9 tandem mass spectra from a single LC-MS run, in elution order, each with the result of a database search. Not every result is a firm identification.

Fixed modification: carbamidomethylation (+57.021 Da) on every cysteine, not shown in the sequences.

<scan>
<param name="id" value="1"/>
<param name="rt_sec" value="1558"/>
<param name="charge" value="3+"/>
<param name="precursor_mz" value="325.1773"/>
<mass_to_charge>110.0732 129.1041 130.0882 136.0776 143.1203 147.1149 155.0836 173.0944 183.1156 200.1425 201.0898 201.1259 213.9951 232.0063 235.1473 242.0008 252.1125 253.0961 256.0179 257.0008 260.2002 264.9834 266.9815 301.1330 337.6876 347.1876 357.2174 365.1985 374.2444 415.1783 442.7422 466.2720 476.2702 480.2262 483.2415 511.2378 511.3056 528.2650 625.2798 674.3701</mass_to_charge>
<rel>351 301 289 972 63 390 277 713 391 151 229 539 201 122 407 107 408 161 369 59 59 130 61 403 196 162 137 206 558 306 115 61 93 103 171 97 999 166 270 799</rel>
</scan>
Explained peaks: {"110.0732": "immonium H", "129.1041": "y1-H2O", "130.0882": "y1-NH3", "136.0776": "immonium Y", "147.1149": "y1", "173.0944": "a2", "201.0898": "b2", "252.1125": "int. HN", "260.2002": "y2", "301.1330": "int. YH", "337.6876": "y5++", "357.2174": "y3-NH3", "365.1985": "int. HNL", "374.2444": "y3", "415.1783": "int. YHN", "442.7422": "y7-H2O++", "511.3056": "y4", "528.2650": "int. YHNL", "674.3701": "y5"}
Sequence: AEVYHNLK - 99%
Formula: C44H68N12O13
Error: +7.4 ppm

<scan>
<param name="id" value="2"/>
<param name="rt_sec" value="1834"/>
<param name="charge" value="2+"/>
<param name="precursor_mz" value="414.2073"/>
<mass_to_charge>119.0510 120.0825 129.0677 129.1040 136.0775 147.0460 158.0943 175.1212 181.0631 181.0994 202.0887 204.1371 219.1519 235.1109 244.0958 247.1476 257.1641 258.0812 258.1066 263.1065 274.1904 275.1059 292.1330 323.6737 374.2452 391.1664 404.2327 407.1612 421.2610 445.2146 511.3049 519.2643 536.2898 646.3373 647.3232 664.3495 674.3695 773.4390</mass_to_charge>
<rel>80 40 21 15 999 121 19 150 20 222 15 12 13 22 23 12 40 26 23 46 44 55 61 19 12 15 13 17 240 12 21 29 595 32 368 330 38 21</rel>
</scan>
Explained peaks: {"120.0825": "immonium F", "136.0775": "immonium Y", "158.0943": "y1-NH3", "175.1212": "y1", "219.1519": "int. FV-CO", "235.1109": "int. DF-CO", "244.0958": "int. QD", "247.1476": "int. FV", "257.1641": "y2-NH3", "263.1065": "int. DF", "274.1904": "y2", "275.1059": "b2-NH3", "292.1330": "b2", "323.6737": "y5-H2O++", "391.1664": "int. QDF", "404.2327": "y3-NH3", "407.1612": "b3", "421.2610": "y3", "519.2643": "y4-NH3", "536.2898": "y4", "646.3373": "y5-H2O", "647.3232": "y5-NH3", "664.3495": "y5"}
Sequence: YQDFVR - 99%
Formula: C38H54N10O11
Error: +3.3 ppm

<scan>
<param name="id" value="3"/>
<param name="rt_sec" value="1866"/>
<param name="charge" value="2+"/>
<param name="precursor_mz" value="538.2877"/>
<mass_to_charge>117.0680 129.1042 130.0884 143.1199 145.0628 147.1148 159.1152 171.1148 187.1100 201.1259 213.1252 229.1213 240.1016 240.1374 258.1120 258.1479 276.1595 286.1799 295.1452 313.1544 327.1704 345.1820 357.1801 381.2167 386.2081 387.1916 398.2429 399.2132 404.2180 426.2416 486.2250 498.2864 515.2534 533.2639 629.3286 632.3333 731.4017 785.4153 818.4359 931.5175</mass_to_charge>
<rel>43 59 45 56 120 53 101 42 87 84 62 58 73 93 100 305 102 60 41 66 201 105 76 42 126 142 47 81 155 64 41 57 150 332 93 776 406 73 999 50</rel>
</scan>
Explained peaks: {"117.0680": "a2", "129.1042": "y1-H2O", "130.0884": "y1-NH3", "143.1199": "int. GL-CO", "145.0628": "b2", "147.1148": "y1", "159.1152": "int. SV-CO", "171.1148": "int. GL", "187.1100": "int. SV", "201.1259": "int. LS", "229.1213": "int. VE", "240.1016": "int. EQ-H2O", "240.1374": "b3-H2O", "258.1120": "int. EQ", "258.1479": "b3", "276.1595": "y2", "286.1799": "int. SVV", "327.1704": "b4-H2O", "345.1820": "b4", "357.1801": "int. VEQ", "386.2081": "y3-H2O", "387.1916": "y3-NH3", "404.2180": "y3", "426.2416": "b5-H2O", "486.2250": "int. VEQE", "515.2534": "y4-H2O", "533.2639": "y4", "632.3333": "y5", "731.4017": "y6", "818.4359": "y7", "931.5175": "y8"}
Sequence: SGLSVVEQEK - 99%
Formula: C45H78N12O18
Error: +4.8 ppm

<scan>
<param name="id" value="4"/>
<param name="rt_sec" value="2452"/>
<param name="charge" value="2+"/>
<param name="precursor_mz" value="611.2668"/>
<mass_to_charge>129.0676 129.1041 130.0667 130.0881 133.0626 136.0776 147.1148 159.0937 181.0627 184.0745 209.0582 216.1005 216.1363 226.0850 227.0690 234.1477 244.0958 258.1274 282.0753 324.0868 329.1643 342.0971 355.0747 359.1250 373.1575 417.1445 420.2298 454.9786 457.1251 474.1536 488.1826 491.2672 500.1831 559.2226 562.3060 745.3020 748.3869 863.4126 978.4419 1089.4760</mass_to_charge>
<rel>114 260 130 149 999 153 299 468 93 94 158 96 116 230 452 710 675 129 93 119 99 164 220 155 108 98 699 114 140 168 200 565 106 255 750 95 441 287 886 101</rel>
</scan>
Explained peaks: {"129.1041": "y1-H2O", "130.0881": "y1-NH3", "147.1148": "y1", "159.0937": "immonium W", "216.1005": "a2", "216.1363": "y2-H2O", "226.0850": "b2-H2O", "227.0690": "b2-NH3", "234.1477": "y2", "244.0958": "b2", "258.1274": "int. WA", "329.1643": "int. WAA", "342.0971": "b3-NH3", "359.1250": "b3", "373.1575": "int. DWA", "417.1445": "int. DDW", "420.2298": "y3", "457.1251": "b4-NH3", "474.1536": "b4", "488.1826": "int. DDWA", "491.2672": "y4", "562.3060": "y5", "748.3869": "y6", "863.4126": "y7", "978.4419": "y8", "1089.4760": "y9-NH3"}
Sequence: DQDDWAAWSK - 99%
Formula: C54H72N14O19
Error: +7.6 ppm

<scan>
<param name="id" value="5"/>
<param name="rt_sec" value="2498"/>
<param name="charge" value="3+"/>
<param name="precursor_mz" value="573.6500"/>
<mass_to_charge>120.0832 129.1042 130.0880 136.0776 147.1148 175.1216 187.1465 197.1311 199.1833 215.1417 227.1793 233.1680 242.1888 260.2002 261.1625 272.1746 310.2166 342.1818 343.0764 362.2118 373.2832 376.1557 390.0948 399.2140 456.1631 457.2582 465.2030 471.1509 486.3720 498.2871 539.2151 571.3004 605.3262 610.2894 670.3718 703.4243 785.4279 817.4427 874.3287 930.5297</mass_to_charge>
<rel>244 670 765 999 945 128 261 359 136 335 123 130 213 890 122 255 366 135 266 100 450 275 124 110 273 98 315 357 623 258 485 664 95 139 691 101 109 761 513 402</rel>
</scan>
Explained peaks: {"120.0832": "immonium F", "129.1042": "y1-H2O", "130.0880": "y1-NH3", "147.1148": "y1", "187.1465": "y3++", "242.1888": "y2-H2O", "260.2002": "y2", "373.2832": "y3", "486.3720": "y4"}
Sequence: (carb)-MLAETQALFNALLIK - 90%
Formula: C78H131N19O22S
Error: -9.0 ppm

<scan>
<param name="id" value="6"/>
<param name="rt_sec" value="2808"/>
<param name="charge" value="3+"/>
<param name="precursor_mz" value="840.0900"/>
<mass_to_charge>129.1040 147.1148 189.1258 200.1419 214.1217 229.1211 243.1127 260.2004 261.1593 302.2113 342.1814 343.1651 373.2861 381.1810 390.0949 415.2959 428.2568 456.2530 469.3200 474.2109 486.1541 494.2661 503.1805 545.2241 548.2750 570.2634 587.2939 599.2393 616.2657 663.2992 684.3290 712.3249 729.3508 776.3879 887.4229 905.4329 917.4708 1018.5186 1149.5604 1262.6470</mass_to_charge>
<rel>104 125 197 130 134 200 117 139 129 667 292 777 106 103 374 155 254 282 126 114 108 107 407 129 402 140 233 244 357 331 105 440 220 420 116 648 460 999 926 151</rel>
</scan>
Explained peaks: {"129.1040": "y1-H2O", "147.1148": "y1", "261.1593": "y2", "456.2530": "int. VVEQ", "548.2750": "y5", "663.2992": "y6", "776.3879": "y7", "887.4229": "y8-H2O", "905.4329": "y8", "1018.5186": "y9", "1149.5604": "y10", "1262.6470": "y11"}
Sequence: LSVVEQEKLDN(deam)LMLELDGTENK - 40%; else LSVVEQ(deam)EKLDNLMLELDGTENK - 25%; else LSVVEQEKLDNLMLELDGTENK isolated at M+1 - 25%

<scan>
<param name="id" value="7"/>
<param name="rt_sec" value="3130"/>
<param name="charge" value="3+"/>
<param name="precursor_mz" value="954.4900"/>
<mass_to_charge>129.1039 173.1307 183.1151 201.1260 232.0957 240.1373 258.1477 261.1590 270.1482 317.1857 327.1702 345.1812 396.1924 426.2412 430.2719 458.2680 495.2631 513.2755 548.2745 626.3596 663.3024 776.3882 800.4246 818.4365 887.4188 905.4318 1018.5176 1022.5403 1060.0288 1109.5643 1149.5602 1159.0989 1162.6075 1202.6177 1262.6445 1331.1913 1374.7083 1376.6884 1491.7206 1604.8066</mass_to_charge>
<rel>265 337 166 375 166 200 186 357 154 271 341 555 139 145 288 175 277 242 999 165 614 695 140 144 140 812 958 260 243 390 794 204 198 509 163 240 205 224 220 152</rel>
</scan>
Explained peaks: {"129.1039": "y1-H2O", "173.1307": "a2", "183.1151": "b2-H2O", "201.1260": "b2", "232.0957": "int. SSG", "240.1373": "int. EK-H2O", "258.1477": "int. EK", "261.1590": "y2", "270.1482": "b3-H2O", "317.1857": "a4", "327.1702": "b4-H2O", "345.1812": "b4", "430.2719": "a5", "458.2680": "b5", "548.2745": "y5", "626.3596": "b7-H2O", "663.3024": "y6", "776.3882": "y7", "800.4246": "b15++", "887.4188": "y8-H2O", "905.4318": "y8", "1018.5176": "y9", "1060.0288": "y18++", "1109.5643": "y19++", "1149.5602": "y10", "1159.0989": "y20++", "1202.6177": "y21++", "1262.6445": "y11", "1331.1913": "y24++", "1374.7083": "y25++", "1376.6884": "y12", "1491.7206": "y13", "1604.8066": "y14"}
Sequence: ISSGLSVVEQEKLDNLMLELDGTENK - 99%
Formula: C121H205N31O46S
Error: +3.7 ppm

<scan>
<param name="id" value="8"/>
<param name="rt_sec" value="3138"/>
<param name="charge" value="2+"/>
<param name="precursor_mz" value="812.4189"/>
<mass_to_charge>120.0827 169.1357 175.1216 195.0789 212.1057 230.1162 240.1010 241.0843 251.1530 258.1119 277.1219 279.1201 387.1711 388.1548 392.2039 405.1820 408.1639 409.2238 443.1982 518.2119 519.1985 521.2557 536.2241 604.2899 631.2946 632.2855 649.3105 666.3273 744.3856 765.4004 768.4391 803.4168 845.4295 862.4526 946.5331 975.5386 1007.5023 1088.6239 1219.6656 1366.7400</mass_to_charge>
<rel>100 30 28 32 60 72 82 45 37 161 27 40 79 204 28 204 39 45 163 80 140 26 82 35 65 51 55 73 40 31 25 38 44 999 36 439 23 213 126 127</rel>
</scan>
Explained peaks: {"120.0827": "immonium F", "175.1216": "y1", "230.1162": "a2", "240.1010": "b2-H2O", "241.0843": "b2-NH3", "258.1119": "b2", "277.1219": "int. EF", "279.1201": "int. FM", "387.1711": "b3-H2O", "388.1548": "b3-NH3", "392.2039": "int. FMI", "405.1820": "b3", "408.1639": "int. EFM", "409.2238": "y3", "518.2119": "b4-H2O", "519.1985": "b4-NH3", "536.2241": "b4", "631.2946": "b5-H2O", "632.2855": "b5-NH3", "649.3105": "b5", "666.3273": "y6", "744.3856": "b6-H2O", "765.4004": "y7", "803.4168": "p-H2O++", "845.4295": "y8-NH3", "862.4526": "y8", "975.5386": "y9", "1088.6239": "y10", "1219.6656": "y11", "1366.7400": "y12"}
Sequence: QEFMILPVGAESFR - 99%
Formula: C74H114N18O21S
Error: +6.5 ppm

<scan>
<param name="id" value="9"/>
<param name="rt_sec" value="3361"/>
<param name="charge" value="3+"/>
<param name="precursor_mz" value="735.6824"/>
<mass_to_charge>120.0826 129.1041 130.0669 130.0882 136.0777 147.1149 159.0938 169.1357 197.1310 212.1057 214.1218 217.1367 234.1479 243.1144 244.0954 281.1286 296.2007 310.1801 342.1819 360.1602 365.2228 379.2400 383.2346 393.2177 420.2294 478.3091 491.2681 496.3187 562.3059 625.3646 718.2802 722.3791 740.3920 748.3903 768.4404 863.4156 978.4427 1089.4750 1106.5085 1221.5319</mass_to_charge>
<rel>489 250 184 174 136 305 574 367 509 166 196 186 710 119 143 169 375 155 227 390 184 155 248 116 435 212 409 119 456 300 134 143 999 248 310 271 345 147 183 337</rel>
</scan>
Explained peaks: {"120.0826": "immonium F", "129.1041": "y1-H2O", "130.0882": "y1-NH3", "147.1149": "y1", "159.0938": "immonium W", "169.1357": "a2", "197.1310": "b2", "234.1479": "y2", "244.0954": "int. DQ", "296.2007": "b3", "360.1602": "int. DPF", "365.2228": "b4-H2O", "383.2346": "b4", "420.2294": "y3", "478.3091": "b5-H2O", "491.2681": "y4", "496.3187": "b5", "562.3059": "y5", "625.3646": "b6", "718.2802": "int. PFDQDD", "722.3791": "b7-H2O", "740.3920": "b7", "748.3903": "y6", "863.4156": "y7", "978.4427": "y8", "1089.4750": "y9-NH3", "1106.5085": "y9", "1221.5319": "y10"}
Sequence: PVVSIEDPFDQDDWAAWSK - 99%
Formula: C101H141N23O33
Error: +8.7 ppm

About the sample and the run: Taxon: Homo sapiens. Method used for fragmentation: HCD.